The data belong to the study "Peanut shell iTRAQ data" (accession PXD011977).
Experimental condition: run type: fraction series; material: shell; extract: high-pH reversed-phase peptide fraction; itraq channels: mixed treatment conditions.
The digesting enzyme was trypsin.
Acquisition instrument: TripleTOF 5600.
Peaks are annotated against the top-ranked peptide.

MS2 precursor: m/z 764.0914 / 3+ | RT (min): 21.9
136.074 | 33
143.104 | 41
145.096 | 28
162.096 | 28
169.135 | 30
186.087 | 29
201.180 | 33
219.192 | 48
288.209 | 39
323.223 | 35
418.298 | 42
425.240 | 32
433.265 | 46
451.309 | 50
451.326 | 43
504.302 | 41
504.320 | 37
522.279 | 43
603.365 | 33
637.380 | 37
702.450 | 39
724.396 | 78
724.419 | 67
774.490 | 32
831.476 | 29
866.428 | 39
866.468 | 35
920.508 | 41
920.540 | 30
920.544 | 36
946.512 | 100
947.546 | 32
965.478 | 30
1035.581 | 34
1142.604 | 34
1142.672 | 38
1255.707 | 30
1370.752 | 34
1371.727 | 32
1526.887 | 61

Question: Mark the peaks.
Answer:
y1	451.33
y3	637.38
y4	724.42
y6	920.54
y7	1035.58
b1	433.27
b2	504.30
b3	603.37
b4	702.45
b5	831.48
b6	946.51
b9	1255.71
b10	1370.75
y15-H2O++	920.51
internal DPVI	425.24

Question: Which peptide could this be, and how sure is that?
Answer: (+304.21)-QAVVEDPVIDPVSGEK(+304.21)
Posterior probability: 99%
Next best: none

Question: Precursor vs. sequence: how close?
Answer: The calculated m/z equals 764.0965; accordingly, the error equals -6.7 ppm.

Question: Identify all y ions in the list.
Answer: y1, y3, y4, y6 and y7.

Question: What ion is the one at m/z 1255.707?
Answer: m/z 1255.707 is due to b9, that is, the first 9 residues (QAVVEDPVI), charge 1+.

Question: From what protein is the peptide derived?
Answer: V-type proton ATPase subunit a (Ahy_A03g016325, A0A445E2W3), residues 230 to 245.